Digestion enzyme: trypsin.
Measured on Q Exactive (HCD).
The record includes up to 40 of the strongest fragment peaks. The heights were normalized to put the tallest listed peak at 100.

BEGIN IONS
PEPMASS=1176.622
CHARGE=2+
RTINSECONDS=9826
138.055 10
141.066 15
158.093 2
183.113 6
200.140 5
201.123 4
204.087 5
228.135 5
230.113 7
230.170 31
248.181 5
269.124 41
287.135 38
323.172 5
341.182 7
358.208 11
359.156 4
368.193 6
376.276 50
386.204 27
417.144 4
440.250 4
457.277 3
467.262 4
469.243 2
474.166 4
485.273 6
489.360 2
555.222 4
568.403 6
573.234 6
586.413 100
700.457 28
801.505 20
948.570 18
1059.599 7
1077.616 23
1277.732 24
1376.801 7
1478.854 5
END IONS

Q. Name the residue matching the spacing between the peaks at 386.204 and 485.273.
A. The observed gap, 99.069, agrees with the residue mass of valine (V), 99.068.

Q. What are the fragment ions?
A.
- 376.28: y1+
- 489.36: y2+
- 586.41: y3+
- 700.46: y4+
- 801.51: y5+
- 948.57: y6+
- 1077.62: y7+
- 1277.73: y9+
- 1376.80: y10+
- 287.14: b3+
- 386.20: b4+
- 485.27: b5+
- 568.40: y3-H2O+
- 1059.60: y7-H2O+
- 141.07: b2-H2O+
- 269.12: b3-H2O+
- 368.19: b4-H2O+
- 467.26: b5-H2O+
- 358.21: a4+
- 457.28: a5+
- 183.11: int. TV-H2O
- 200.14: int. QV-CO
- 201.12: int. TV
- 228.14: int. QV
- 230.11: int. TQ
- 359.16: int. VGSD
- 230.17: whole tag

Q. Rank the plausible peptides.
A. GTQVVGSDMTVTVEFTNPLK[+229.1629]
Estimated confidence: 0.99

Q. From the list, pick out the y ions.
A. y1, y2, y3, y4, y5, y6, y7, y9 and y10.

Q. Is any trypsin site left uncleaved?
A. No missed sites.

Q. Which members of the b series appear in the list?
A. b3, b4 and b5.